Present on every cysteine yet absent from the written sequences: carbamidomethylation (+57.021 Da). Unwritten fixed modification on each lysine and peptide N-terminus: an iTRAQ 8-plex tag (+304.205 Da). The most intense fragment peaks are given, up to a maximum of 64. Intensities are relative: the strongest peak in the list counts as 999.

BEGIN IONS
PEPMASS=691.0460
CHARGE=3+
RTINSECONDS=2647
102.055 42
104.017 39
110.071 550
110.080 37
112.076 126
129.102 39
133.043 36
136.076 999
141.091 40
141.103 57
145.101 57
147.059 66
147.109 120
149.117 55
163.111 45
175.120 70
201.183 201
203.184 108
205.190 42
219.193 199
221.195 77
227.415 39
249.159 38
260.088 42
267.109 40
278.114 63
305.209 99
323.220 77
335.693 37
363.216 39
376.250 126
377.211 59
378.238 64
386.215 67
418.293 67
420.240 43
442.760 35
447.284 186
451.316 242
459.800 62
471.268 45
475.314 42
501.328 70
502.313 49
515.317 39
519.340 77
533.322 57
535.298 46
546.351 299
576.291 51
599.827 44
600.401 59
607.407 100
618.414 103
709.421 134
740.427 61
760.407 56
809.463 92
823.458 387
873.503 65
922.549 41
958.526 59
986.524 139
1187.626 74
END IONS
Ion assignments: 175.120 y1 +R | 576.291 y5 | 760.407 y7 +AL | 873.503 y8 +L | 1187.626 y11 +GQE | 418.293 b1 +L | 519.340 b2 +T | 618.414 b3 +V | 378.238 b4++ +H | 442.760 b5++ +E | 471.268 b6++ +G | 535.298 b7++ +Q | 599.827 b8++ +E | 501.328 b2-H2O | 600.401 b3-H2O | 102.055 E immonium | 110.071 H immonium | 133.043 C(cam) immonium
Peptide candidates:
1) LTVHEGQELALGCLAR 99%
Theoretical neutral mass: 2070.1199 Da; Precursor mass error: -1.8 ppm; Intensity explained: 23%; Backbone bonds with an ion: 11 of 15; Measured neutral mass: 2070.116 Da; Stretches of unproven order: A10-L11, G12-A15

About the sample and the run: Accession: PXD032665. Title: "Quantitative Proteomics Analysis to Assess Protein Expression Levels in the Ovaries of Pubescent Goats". Sample origin: Capra hircus. Sample details: strain: Anhui white goat; material: ovary; itraq mix: prepubertal and pubertal ovaries. The digestion used trypsin. The peptides were measured on Q Exactive HF.